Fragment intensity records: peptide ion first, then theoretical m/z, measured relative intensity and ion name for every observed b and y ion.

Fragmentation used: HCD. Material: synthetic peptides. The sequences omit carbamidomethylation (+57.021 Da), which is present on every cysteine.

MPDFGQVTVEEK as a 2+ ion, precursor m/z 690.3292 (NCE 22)
{147.113, 3%} = y1
{229.101, 7%} = b2
{276.155, 15%} = y2
{344.127, 12%} = b3
{405.198, 8%} = y3
{491.196, 11%} = b4
{504.266, 3%} = y4
{548.217, 2%} = b5
{576.283, 2%} = y10^2+
{605.314, 11%} = y5
{624.809, 100%} = y11^2+
{676.276, 3%} = b6
{704.383, 9%} = y6
{775.344, 6%} = b7
{832.441, 7%} = y7
{876.392, 2%} = b8
{889.463, 30%} = y8
{975.460, 3%} = b9
{1036.531, 14%} = y9
{1104.503, 10%} = b10
{1151.558, 21%} = y10
{1233.546, 2%} = b11
{1248.611, 14%} = y11

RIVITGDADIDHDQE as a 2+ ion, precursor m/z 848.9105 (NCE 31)
{369.261, 3%} = b3
{391.146, 4%} = y3
{482.345, 9%} = b4
{528.205, 23%} = y4
{529.207, 3%} = y9^2+
{583.393, 6%} = b5
{643.232, 19%} = y5
{653.841, 20%} = b12^2+
{711.355, 100%} = b13^2+
{755.441, 31%} = b7
{756.316, 10%} = y6
{775.384, 54%} = b14^2+
{826.478, 5%} = b8
{871.343, 2%} = y7
{941.505, 43%} = b9
{1054.589, 21%} = b10
{1169.616, 51%} = b11
{1215.476, 3%} = y11
{1306.675, 7%} = b12
{1421.702, 5%} = b13

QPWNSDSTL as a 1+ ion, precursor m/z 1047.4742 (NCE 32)
{226.119, 16%} = b2
{233.150, 17%} = y2
{320.182, 7%} = y3
{412.198, 100%} = b3
{522.241, 7%} = y5
{526.241, 12%} = b4
{613.273, 20%} = b5
{636.284, 13%} = y6
{815.332, 16%} = b7
{822.363, 31%} = y7
{916.380, 58%} = b8
{919.416, 45%} = y8

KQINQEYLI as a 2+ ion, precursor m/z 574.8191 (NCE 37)
{132.102, 85%} = y1
{245.186, 39%} = y2
{257.161, 11%} = b2
{306.677, 10%} = b5^2+
{370.245, 35%} = b3
{484.288, 21%} = b4
{612.346, 47%} = b5
{741.389, 100%} = b6
{904.452, 47%} = b7

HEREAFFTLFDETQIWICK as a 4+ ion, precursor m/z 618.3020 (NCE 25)
{147.113, 28%} = y1
{307.143, 52%} = y2
{420.228, 31%} = y3
{459.217, 11%} = b7^2+
{474.752, 10%} = y7^2+
{509.741, 49%} = b8^2+
{541.919, 17%} = b13^3+
{566.283, 90%} = b9^2+
{606.307, 100%} = y4
{639.817, 28%} = b10^2+
{697.330, 95%} = b11^2+
{719.391, 67%} = y5
{761.852, 69%} = b12^2+
{812.376, 16%} = b13^2+
{847.449, 29%} = y6
{876.405, 50%} = b14^2+
{924.455, 11%} = y14^2+
{932.947, 18%} = b15^2+
{948.497, 17%} = y7

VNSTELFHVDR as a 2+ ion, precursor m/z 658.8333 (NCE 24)
{175.119, 24%} = y1
{214.119, 56%} = b2
{290.146, 21%} = y2
{301.151, 21%} = b3
{389.214, 25%} = y3
{393.716, 2%} = y6^2+
{402.198, 3%} = b4
{458.238, 4%} = y7^2+
{508.762, 16%} = y8^2+
{526.273, 65%} = y4
{531.241, 11%} = b5
{552.278, 80%} = y9^2+
{609.299, 100%} = y10^2+
{644.325, 9%} = b6
{673.342, 79%} = y5
{786.426, 57%} = y6
{791.393, 5%} = b7
{915.468, 45%} = y7
{928.452, 13%} = b8
{1016.516, 34%} = y8
{1027.521, 11%} = b9
{1103.548, 87%} = y9
{1142.548, 12%} = b10
{1217.591, 12%} = y10

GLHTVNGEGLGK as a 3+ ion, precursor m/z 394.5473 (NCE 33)
{147.113, 25%} = y1
{159.113, 4%} = y3^2+
{171.113, 8%} = b2
{187.624, 2%} = y4^2+
{204.134, 100%} = y2
{280.656, 3%} = y6^2+
{308.172, 22%} = b3
{317.218, 19%} = y3
{374.240, 98%} = y4
{409.219, 25%} = b4
{503.282, 10%} = y5
{508.288, 12%} = b5
{560.304, 29%} = y6
{622.331, 3%} = b6
{674.347, 5%} = y7
{679.352, 13%} = b7
{865.416, 1%} = b9

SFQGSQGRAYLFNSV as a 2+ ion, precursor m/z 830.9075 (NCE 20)
{118.086, 1%} = y1
{205.118, 26%} = y2
{235.108, 19%} = b2
{319.161, 73%} = y3
{363.166, 21%} = b3
{420.188, 9%} = b4
{466.230, 62%} = y4
{507.220, 7%} = b5
{541.754, 7%} = b10^2+
{579.314, 37%} = y5
{598.296, 27%} = b11^2+
{635.278, 9%} = b6
{649.828, 2%} = y12^2+
{671.831, 34%} = b12^2+
{692.300, 2%} = b7
{713.857, 39%} = y13^2+
{728.852, 58%} = b13^2+
{742.377, 13%} = y6
{772.368, 95%} = b14^2+
{787.392, 3%} = y14^2+
{813.414, 28%} = y7
{848.401, 19%} = b8
{919.438, 27%} = b9
{969.515, 4%} = y8
{1026.537, 19%} = y9
{1082.501, 63%} = b10
{1154.595, 11%} = y10
{1195.585, 100%} = b11
{1241.627, 8%} = y11
{1298.649, 31%} = y12
{1342.654, 75%} = b12
{1426.707, 5%} = y13
{1456.697, 10%} = b13

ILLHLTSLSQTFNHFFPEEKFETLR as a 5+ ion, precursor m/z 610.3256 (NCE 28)
{175.119, 7%} = y1
{227.175, 24%} = b2
{333.184, 6%} = y5^2+
{346.229, 3%} = b6^2+
{383.536, 4%} = y9^3+
{389.251, 5%} = y3
{389.745, 4%} = b7^2+
{397.232, 8%} = y6^2+
{461.753, 23%} = y7^2+
{477.318, 14%} = b4
{489.803, 4%} = b9^2+
{518.293, 16%} = y4
{527.268, 4%} = y12^3+
{565.283, 5%} = y13^3+
{574.801, 37%} = y9^2+
{590.402, 10%} = b5
{614.305, 9%} = y14^3+
{647.988, 48%} = y15^3+
{648.335, 60%} = y10^2+
{665.362, 41%} = y5
{666.360, 12%} = b17^3+
{690.674, 14%} = y16^3+
{691.450, 3%} = b6
{719.685, 100%} = y17^3+
{721.869, 10%} = y11^2+
{757.380, 12%} = y18^3+
{778.482, 28%} = b7
{786.390, 22%} = y19^3+
{790.399, 9%} = y12^2+
{793.457, 7%} = y6
{803.441, 5%} = b14^2+
{820.073, 20%} = y20^3+
{847.420, 5%} = y13^2+
{857.767, 17%} = y21^3+
{891.566, 6%} = b8
{903.454, 4%} = y22^3+
{920.954, 10%} = y14^2+
{922.499, 4%} = y7
{971.478, 13%} = y15^2+
{1079.024, 7%} = y17^2+
{1148.595, 5%} = y9

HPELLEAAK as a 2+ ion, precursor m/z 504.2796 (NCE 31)
{147.113, 85%} = y1
{218.150, 20%} = y2
{235.119, 51%} = b2
{289.187, 16%} = y3
{418.230, 7%} = y4
{435.750, 100%} = y8^2+
{477.246, 11%} = b4
{531.314, 9%} = y5
{644.398, 13%} = y6
{719.372, 13%} = b6
{773.440, 26%} = y7
{790.409, 21%} = b7
{861.446, 17%} = b8
{870.493, 83%} = y8

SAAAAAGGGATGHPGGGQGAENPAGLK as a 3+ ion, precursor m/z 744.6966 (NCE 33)
{147.113, 39%} = y1
{159.076, 53%} = b2
{230.114, 100%} = b3
{260.197, 15%} = y2
{301.151, 63%} = b4
{317.218, 24%} = y3
{372.188, 40%} = b5
{443.225, 12%} = b6
{485.308, 43%} = y5
{599.351, 18%} = y6
{626.818, 21%} = y14^2+
{695.347, 15%} = y15^2+
{723.858, 17%} = y16^2+
{774.382, 18%} = y17^2+
{786.374, 7%} = b11
{809.900, 11%} = y18^2+
{838.411, 18%} = y19^2+
{856.452, 12%} = y9
{866.922, 36%} = y20^2+
{895.432, 91%} = y21^2+
{930.951, 78%} = y22^2+
{966.470, 54%} = y23^2+
{1001.988, 13%} = y24^2+
{1037.507, 16%} = y25^2+
{1098.554, 15%} = y12
{1252.628, 95%} = y14

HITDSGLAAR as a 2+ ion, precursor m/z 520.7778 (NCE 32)
{175.119, 6%} = y1
{246.156, 1%} = y2
{251.150, 49%} = b2
{317.193, 1%} = y3
{352.198, 2%} = b3
{362.685, 1%} = b7^2+
{398.203, 1%} = b8^2+
{430.277, 1%} = y4
{452.248, 1%} = y9^2+
{467.225, 3%} = b4
{487.299, 3%} = y5
{554.257, 1%} = b5
{574.331, 26%} = y6
{611.278, 1%} = b6
{689.358, 9%} = y7
{724.362, 1%} = b7
{790.405, 100%} = y8
{795.400, 1%} = b8
{866.437, 1%} = b9
{903.489, 26%} = y9

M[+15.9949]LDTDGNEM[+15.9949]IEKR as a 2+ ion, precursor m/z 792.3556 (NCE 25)
{175.119, 36%} = y1
{261.127, 69%} = b2
{303.214, 50%} = y2
{376.154, 48%} = b3
{432.257, 30%} = y3
{477.201, 21%} = b4
{496.745, 19%} = y8^2+
{545.341, 19%} = y4
{592.228, 50%} = b5
{604.782, 53%} = y10^2+
{662.296, 61%} = y11^2+
{692.376, 16%} = y5
{718.838, 23%} = y12^2+
{821.419, 17%} = y6
{892.335, 9%} = b8
{935.461, 11%} = y7
{992.483, 100%} = y8
{1039.371, 3%} = b9
{1107.510, 48%} = y9
{1208.558, 62%} = y10
{1281.497, 11%} = b11
{1323.584, 68%} = y11
{1409.592, 3%} = b12
{1436.669, 3%} = y12